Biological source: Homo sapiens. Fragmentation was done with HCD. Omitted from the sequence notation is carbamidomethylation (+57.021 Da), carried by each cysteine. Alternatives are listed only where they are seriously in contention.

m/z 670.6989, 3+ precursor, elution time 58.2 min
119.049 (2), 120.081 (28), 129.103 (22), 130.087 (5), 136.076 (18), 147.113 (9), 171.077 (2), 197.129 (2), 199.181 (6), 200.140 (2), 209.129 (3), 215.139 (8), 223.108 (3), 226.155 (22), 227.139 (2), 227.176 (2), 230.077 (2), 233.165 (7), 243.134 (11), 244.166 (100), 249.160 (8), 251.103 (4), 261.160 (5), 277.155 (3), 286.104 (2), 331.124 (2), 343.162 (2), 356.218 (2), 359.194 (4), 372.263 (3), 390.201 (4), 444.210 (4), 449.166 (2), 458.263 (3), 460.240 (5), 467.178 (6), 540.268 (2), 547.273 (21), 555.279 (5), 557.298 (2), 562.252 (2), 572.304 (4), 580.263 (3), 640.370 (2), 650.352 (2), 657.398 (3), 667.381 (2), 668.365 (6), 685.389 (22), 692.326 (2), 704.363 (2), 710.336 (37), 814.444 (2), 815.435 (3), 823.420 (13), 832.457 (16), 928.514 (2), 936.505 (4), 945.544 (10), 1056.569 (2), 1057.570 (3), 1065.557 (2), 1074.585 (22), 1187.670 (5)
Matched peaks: y1 at 147.113 | y2 at 244.166 | y3 at 359.194 | y4 at 460.240 | y5 at 547.273 | y6 at 710.336 | y7 at 823.420 | y8 at 936.505 | y9 at 1065.557 | b4 at 458.263 | b5 at 572.304 | b6 at 685.389 | b7 at 832.457 | b8 at 945.544 | b9 at 1074.585 | b10 at 1187.670 | y1-H2O at 129.103 | y1-NH3 at 130.087 | y2-H2O at 226.155 | y2-NH3 at 227.139 | y6-H2O at 692.326 | b5-NH3 at 555.279 | b6-H2O at 667.381 | b6-NH3 at 668.365 | b7-H2O at 814.444 | b7-NH3 at 815.435 | b8-NH3 at 928.514 | b9-H2O at 1056.569 | a6 at 657.398 | internal LT-H2O at 197.129 | internal IL-CO at 199.181 | internal LT at 215.139 | internal YS-CO at 223.108 | internal IL at 227.176 | internal DN at 230.077 | internal IF-CO at 233.165 | internal LE at 243.134 | internal LY-CO at 249.160 | internal YS at 251.103 | internal IF at 261.160 | internal LY at 277.155 | internal TDN at 331.124 | internal DNI at 343.162 | internal LEI at 356.218 | internal FLE at 390.201 | internal LTDN at 444.210 | internal YSTD at 467.178 | imm F at 120.081 | imm Y at 136.076
Candidate: KLTDNIFLEILYSTDPK
Chance of being right: 0.99
Molecular formula: C93H148N20O29
Intensity explained: 93%
Bonds covered: 13 of 16
Protein: Deoxynucleoside triphosphate triphosphohydrolase SAMHD1 (SAMHD1, Q9Y3Z3)